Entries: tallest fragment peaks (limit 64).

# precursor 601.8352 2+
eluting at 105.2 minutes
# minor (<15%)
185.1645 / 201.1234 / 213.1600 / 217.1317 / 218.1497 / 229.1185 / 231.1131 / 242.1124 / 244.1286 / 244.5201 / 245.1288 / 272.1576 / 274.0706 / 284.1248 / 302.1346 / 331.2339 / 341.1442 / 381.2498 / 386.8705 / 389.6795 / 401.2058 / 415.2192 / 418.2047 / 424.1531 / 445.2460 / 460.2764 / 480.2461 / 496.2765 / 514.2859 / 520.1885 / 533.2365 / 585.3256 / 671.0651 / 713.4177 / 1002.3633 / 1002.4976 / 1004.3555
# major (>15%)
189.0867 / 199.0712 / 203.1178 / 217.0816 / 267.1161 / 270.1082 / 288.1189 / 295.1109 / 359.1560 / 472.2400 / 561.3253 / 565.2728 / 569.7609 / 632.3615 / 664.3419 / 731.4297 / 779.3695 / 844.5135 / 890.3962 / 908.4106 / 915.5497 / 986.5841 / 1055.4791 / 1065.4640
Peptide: DTAAIVATELAK
P(correct): 99%
Mods: none
Formula: C52H91N13O19
Calculated mass: 1201.6554 Da
Error: +0.4 ppm
Bond coverage: 9 of 11
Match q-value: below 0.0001
Organism: Chlorobaculum tepidum
Precursor neutral mass: 1201.656 Da
Order taken from the database: D1-T2, A11-K12
Peak assignments: 185.16 (internal IV-CO); 189.09 (a2); 199.07 (b2-H2O); 201.12 (y2-NH3); 213.16 (internal IV); 217.08 (b2); 218.15 (y2); 244.13 (internal TAA); 270.11 (b3-H2O); 284.12 (internal ATE-H2O); 288.12 (b3); 302.13 (internal ATE); 331.23 (y3); 341.14 (b4-H2O); 359.16 (b4); 401.21 (internal VATE); 415.22 (internal ATEL); 460.28 (y4); 472.24 (b5); 561.33 (y5); 632.36 (y6); 713.42 (y7-H2O); 731.43 (y7); 844.51 (y8); 915.55 (y9); 986.58 (y10)
Probably co-isolated: M[Oxidation]FEDVFNER, charge 2, m/z 601.76; its peaks: 295.11 (b2); 418.20 (y3); 424.15 (b3); 565.27 (y4); 664.34 (y5); 779.37 (y6); 908.41 (y7); 1055.48 (y8)

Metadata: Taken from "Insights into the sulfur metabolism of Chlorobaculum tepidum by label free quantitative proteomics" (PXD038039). The sample was prepared from Chlorobaculum tepidum TLS. Experimental condition: material: whole cell lysate; time: 20 hours post incubation. Proteolysis: trypsin. Method used for fragmentation: HCD.